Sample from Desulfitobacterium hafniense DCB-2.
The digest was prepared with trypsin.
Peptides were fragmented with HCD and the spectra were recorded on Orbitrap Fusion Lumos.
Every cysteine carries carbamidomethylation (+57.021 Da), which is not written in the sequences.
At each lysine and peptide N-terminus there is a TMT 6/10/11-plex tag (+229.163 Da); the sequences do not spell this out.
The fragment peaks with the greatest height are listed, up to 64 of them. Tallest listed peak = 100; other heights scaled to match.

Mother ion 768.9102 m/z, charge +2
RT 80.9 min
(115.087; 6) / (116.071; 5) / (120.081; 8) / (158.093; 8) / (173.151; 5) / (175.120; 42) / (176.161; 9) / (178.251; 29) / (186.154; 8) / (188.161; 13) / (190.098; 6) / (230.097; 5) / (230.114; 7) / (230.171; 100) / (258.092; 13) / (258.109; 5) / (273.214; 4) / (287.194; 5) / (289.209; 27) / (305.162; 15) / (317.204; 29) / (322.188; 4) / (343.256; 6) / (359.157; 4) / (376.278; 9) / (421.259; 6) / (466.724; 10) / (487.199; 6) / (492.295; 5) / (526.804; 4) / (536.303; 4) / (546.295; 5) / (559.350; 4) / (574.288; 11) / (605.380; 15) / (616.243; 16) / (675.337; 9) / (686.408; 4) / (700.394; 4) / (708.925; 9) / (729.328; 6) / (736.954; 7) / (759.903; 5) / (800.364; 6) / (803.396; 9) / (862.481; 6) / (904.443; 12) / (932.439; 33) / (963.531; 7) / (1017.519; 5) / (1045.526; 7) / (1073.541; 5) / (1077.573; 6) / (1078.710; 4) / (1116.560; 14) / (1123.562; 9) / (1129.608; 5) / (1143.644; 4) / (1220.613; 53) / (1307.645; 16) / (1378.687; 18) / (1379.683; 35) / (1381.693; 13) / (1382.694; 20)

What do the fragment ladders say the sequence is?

In neutral form, the 2+ precursor at m/z 768.9102 has a mass of 1535.806 Da.

Here is the y series, read from the C-terminus and starting from water plus a proton (19.018):
y1 175.120: +156.102 = R
y2 322.188: +147.068 = F
y3 421.259: +99.071 = V
y4 492.295: +71.036 = A
y5 605.380: +113.085 = L/I
y7 862.481: +257.101 = a gap that could be A + W, or C(+57.02) + P, or E + Q
y8 963.531: +101.050 = T
y9 1123.562: +160.031 = C(+57.02)
y10 1220.613: +97.051 = P
Last y -> MH+ (whole peptide): 316.20 = S with the terminal +229.16

The b ions, taken from the N-terminus, build up from a proton (1.007):
b1 317.204: +316.197 = S with the terminal +229.16
b3 574.288: +257.084 = a gap that could be C(+57.02) + P, or E + Q
b4 675.337: +101.049 = T
b5 803.396: +128.059 = Q
b6 932.439: +129.043 = E
b7 1045.526: +113.087 = L/I
b8 1116.560: +71.034 = A
From the final b ion to the whole peptide (MH+ minus water): 402.24 = a gap that this step does not resolve

Matched to SPCTQEIAVFR, 1535.797 Da calc. The steps do not tell L from I, so the letters chosen there are not shown by the ladders.

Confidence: secure
Ions assigned:
  230.171 cleaved tag
  1220.613 y10
  175.120 y1
  932.439 b6
  317.204 b1
  289.209 a1
  616.243 internal-PCTQE
  305.162 y2-17
  605.380 y5
  1116.560 b8
  258.092 internal-PC
  904.443 a6
  574.288 b3
  1123.562 y9
  675.337 b4
  803.396 b5
  158.093 y1-17
  120.081 imm F
  963.531 y8
  230.114 internal-TQ
  1045.526 b7
  487.199 internal-PCTQ
  729.328 internal-PCTQEI
  421.259 y3
  862.481 y7
  492.295 y4
  230.097 internal-PC-28
  759.903 p-18^2
  546.295 a3
  258.109 internal-QE
  359.157 internal-TQE
  322.188 y2